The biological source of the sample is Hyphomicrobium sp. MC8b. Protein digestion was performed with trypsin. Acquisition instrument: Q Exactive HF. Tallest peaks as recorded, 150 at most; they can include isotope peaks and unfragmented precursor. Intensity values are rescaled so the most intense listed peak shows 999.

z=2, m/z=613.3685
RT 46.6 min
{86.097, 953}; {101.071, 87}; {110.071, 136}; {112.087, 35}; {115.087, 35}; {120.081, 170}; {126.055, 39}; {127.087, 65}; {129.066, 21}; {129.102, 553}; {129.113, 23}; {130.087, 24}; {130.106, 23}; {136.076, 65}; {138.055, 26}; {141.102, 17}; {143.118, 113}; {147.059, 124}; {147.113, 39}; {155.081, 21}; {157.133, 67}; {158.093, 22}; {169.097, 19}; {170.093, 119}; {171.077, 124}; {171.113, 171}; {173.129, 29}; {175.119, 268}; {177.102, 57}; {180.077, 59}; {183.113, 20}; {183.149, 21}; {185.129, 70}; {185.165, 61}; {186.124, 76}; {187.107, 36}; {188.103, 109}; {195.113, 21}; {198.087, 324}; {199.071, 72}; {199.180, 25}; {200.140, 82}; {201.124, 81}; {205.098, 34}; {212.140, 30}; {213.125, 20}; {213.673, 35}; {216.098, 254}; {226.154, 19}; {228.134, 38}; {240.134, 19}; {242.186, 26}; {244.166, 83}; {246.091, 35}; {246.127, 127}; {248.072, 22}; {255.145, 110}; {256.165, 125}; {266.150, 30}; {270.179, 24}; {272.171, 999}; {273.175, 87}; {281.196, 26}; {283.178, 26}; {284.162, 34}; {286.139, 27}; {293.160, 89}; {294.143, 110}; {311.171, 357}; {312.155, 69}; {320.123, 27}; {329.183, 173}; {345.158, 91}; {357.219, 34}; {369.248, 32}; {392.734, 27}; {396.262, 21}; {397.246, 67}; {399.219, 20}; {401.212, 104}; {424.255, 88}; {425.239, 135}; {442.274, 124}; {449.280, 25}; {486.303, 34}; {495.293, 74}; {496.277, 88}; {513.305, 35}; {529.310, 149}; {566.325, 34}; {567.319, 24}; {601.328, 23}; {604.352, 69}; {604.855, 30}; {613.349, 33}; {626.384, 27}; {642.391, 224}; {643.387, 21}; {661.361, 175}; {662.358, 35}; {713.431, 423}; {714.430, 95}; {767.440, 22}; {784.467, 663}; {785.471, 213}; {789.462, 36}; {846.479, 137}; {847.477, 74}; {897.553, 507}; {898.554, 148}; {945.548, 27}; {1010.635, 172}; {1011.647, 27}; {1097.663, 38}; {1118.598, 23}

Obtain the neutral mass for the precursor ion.
1224.722 Da, i.e. (m/z − 1.00728) × 2.

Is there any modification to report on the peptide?
None.

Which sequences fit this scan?
#1 QSILAALKEPR [0.99]

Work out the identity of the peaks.
imm(L/I) (86.097), a1 (101.071), imm(R-NH3) (112.087), imm(R) (129.113), int LA-CO (157.133), y1-NH3 (158.093), int SI-CO (173.129), y1 (175.119), int SI-H2O (183.113), int LA (185.129), a2 (188.103), b2-H2O (198.087), b2-NH3 (199.071), int SI (201.124), b2 (216.098), int LK (242.186), y2-NH3 (255.145), int LAA (256.165), y2 (272.171), y2 iso1 (273.175), b3-H2O (311.171), b3-NH3 (312.155), b3 (329.183), y6^2 (357.219), int ILAA (369.248), y7^2 (392.734), y3 (401.212), b4-H2O (424.255), b4-NH3 (425.239), y8^2 (449.280), b5-H2O (495.293), b5-NH3 (496.277), b5 (513.305), y4 (529.310), b6-H2O (566.325), b6-NH3 (567.319), y5 (642.391), y6 (713.431), y6 iso1 (714.430), y7-NH3 (767.440), y7 (784.467), y7 iso1 (785.471), y8 (897.553), y8 iso1 (898.554), y9 (1010.635), y9 iso1 (1011.647), y10 (1097.663)

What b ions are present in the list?
b2, b3 and b5.

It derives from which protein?
DNA topoisomerase 1 (topA, A0A1I7N176, Hyphomicrobium facile), residues 119 to 129 (shared; other genes: 1).